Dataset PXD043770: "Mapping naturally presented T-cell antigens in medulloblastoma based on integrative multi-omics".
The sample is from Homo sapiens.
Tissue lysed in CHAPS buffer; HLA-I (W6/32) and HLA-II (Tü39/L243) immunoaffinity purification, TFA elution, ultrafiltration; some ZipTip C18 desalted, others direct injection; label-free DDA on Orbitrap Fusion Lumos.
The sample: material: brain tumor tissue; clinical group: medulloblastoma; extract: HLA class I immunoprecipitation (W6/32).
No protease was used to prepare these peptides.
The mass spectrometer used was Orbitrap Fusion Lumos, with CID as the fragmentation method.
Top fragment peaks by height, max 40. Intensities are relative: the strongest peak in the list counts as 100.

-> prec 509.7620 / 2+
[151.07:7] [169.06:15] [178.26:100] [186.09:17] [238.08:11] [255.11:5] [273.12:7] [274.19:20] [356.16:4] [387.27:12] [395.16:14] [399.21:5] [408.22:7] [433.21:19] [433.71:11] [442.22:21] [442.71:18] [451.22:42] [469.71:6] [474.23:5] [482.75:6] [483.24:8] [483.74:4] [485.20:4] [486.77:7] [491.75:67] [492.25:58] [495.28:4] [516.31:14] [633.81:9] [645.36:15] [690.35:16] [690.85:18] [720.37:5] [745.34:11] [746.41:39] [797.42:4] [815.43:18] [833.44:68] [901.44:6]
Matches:
  GQSTEELRV, 0.99
Molecular formula: C41H71N13O17 | Theoretical neutral mass: 1017.5091 Da | Mass error: +0.4 ppm | Explained intensity: 47% | From protein: Apolipoprotein E (APOE, P02649) | Protein positions: 145-153 | Species: Homo sapiens | Residues whose order the peaks leave open: G1-Q2
Fragment annotation: 169.06: b2-NH3, 186.09: b2, 255.11: b3-H2O, 273.12: b3, 274.19: y2, 356.16: b4-H2O, 387.27: y3, 408.22: y7-H2O++, 442.22: b8-H2O++, 442.71: b8-NH3++, 451.22: b8++, 485.20: b5-H2O, 516.31: y4, 645.36: y5, 745.34: b7, 746.41: y6, 815.43: y7-H2O, 833.44: y7, 901.44: b8